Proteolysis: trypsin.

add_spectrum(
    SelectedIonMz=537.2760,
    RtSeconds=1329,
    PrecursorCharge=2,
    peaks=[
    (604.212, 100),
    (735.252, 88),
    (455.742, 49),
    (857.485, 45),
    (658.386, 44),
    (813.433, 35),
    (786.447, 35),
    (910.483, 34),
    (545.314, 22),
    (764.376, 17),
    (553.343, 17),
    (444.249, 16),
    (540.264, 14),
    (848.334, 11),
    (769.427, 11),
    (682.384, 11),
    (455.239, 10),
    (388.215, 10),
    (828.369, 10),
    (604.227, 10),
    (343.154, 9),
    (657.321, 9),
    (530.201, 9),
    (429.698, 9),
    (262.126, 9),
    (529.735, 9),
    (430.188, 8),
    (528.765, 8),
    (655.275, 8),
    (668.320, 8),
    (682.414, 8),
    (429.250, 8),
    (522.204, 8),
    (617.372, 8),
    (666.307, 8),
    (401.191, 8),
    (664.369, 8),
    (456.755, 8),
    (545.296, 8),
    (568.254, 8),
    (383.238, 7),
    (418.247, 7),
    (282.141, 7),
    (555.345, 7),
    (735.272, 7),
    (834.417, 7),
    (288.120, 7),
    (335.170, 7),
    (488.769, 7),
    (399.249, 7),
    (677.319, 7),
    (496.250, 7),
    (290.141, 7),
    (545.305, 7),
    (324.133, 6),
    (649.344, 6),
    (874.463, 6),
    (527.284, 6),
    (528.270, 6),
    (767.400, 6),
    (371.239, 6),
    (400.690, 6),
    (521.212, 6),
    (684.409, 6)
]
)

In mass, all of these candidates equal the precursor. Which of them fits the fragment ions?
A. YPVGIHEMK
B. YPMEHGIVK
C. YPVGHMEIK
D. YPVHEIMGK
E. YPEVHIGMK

YPMEHGIVK, option B. Matched b and y ion counts: 3 for A, 7 for B, 4 for C, 4 for D and 4 for E.

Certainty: secure
Annotated peaks:
y8++	455.742
b4	521.212
prec-H2O++	528.270
prec-NH3++	528.765
y5	553.343
y6-H2O	664.369
y6	682.384
y7	813.433
b7	828.369
y8	910.483